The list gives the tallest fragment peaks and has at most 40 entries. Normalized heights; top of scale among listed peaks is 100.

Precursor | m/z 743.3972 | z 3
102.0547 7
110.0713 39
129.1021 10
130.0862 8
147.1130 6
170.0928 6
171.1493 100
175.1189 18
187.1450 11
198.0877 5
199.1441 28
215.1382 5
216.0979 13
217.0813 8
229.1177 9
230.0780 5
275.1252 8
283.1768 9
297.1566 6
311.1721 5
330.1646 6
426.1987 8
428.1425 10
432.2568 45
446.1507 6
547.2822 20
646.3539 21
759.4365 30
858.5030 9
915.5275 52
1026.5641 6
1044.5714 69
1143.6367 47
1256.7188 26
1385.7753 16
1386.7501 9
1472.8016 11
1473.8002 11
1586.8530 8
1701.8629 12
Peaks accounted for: 175.1189 [y1+ +R]; 432.2568 [y3+ +KE]; 547.2822 [y4+ +D]; 646.3539 [y5+ +V]; 759.4365 [y6+ +I]; 858.5030 [y7+ +V]; 915.5275 [y8+ +G]; 1044.5714 [y9+ +E]; 1143.6367 [y10+ +V]; 1256.7188 [y11+ +L]; 1385.7753 [y12+ +E]; 1472.8016 [y13+ +S]; 1586.8530 [y14+ +N]; 1701.8629 [y15+ +D]; 199.1441 [b2+ +VV]; 1026.5641 [y9-H2O+]; 171.1493 [a2+]; 187.1450 [internal TI-CO]; 198.0877 [internal GGT-H2O]; 215.1382 [internal TI]; 216.0979 [internal GGT]; 217.0813 [internal SE]; 229.1177 [internal ID]; 230.0780 [internal DN]; 330.1646 [internal TID]; 446.1507 [internal DNSE]; 102.0547 [Imm-E]; 1473.8002 [y13+ iso1]
Rank 1: VVGGTIDNSELVEGVIVDKER (prob. 0.99)
PTMs: none
Matched intensity: 83%
Backbone bonds with an ion: 15 of 20
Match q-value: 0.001
Organism: Haloferax volcanii
Measured neutral mass: 2227.170 Da
Residues the ladder does not order: G3-I6, K19-E20

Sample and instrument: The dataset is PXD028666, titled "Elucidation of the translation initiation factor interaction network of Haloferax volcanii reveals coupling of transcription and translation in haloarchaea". The sample was prepared from Haloferax volcanii. Sample conditions: material: cytoplasmic extract, nickel affinity eluate; extract: His6-tag co-affinity isolation, tryptic digest. Protease for the digest: trypsin. Instrument used: LTQ Orbitrap Velos. Fragmentation used: HCD.